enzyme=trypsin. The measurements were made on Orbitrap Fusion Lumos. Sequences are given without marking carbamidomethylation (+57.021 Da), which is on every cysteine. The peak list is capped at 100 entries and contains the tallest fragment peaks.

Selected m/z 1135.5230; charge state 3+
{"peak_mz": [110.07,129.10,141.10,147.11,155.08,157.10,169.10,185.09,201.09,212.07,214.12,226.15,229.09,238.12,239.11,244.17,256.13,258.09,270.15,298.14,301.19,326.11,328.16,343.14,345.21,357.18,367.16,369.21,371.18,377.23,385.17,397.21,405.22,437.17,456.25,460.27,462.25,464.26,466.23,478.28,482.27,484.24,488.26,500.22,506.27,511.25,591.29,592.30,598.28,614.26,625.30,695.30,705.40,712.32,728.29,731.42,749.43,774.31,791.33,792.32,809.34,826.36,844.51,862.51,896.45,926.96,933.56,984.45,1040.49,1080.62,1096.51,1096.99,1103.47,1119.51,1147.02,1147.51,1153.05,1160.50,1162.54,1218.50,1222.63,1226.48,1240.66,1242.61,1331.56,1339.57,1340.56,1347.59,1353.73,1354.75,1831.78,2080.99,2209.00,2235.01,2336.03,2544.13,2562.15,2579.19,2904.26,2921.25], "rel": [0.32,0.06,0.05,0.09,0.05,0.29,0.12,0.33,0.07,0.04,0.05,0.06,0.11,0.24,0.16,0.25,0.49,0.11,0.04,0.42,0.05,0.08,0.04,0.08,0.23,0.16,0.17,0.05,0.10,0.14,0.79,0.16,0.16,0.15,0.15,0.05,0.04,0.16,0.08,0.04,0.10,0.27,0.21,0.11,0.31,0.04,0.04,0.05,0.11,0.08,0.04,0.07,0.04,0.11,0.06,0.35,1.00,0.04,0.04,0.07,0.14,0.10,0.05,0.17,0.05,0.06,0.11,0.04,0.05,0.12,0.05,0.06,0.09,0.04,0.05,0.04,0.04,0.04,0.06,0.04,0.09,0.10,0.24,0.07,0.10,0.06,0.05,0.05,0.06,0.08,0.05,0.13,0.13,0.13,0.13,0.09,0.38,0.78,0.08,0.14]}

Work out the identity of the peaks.
749.43 -> y7, 385.17 -> b4, 2579.19 -> y23, 256.13 -> b3, 298.14 -> int. PAE, 2562.15 -> y23-NH3, 731.42 -> y7-H2O, 185.09 -> b2, 110.07 -> Imm-H, 506.27 -> int. PGLHT, 157.10 -> a2, 484.24 -> b5, 244.17 -> y2, 1240.66 -> y11, 238.12 -> b3-H2O, 345.21 -> y3, 862.51 -> y8, 367.16 -> b4-H2O, 239.11 -> int. HT, 405.22 -> int. PGLH, 397.21 -> int. PAEV, 464.26 -> y4-H2O, 357.18 -> a4, 456.25 -> a5, 809.34 -> b8-NH3, 2209.00 -> y20, 169.10 -> int. PA, 1080.62 -> y10, 933.56 -> y9, 712.32 -> b7, 229.09 -> int. NN, 258.09 -> int. PC, 500.22 -> int. PCLE, 598.28 -> b6, 826.36 -> b8, 482.27 -> y4, 371.18 -> int. PCL, 1222.63 -> y11-H2O, 147.11 -> y1, 614.26 -> int. PCLEN, 466.23 -> b5-H2O, 343.14 -> int. NNN, 2904.26 -> y26-NH3, 695.30 -> b7-NH3, 201.09 -> int. AE, 226.15 -> y2-H2O, 1353.73 -> y12, 129.10 -> y1-H2O, 155.08 -> int. PG, 1096.51 -> y20-NH3++, 141.10 -> int. PA-CO, 1040.49 -> y19++, 214.12 -> int. VN, 844.51 -> y8-H2O, 328.16 -> int. VNN, 511.25 -> int. PAEVN, 1153.05 -> y21-NH3++

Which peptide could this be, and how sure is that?
1. SPAEVNNNPCLENNGGCSHLCFALPGLHTPK - 0.99

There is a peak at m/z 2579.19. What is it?
That peak, m/z 2579.19, is y23: the last 23 residues (PCLENNGGCSHLCFALPGLHTPK), charge 1+.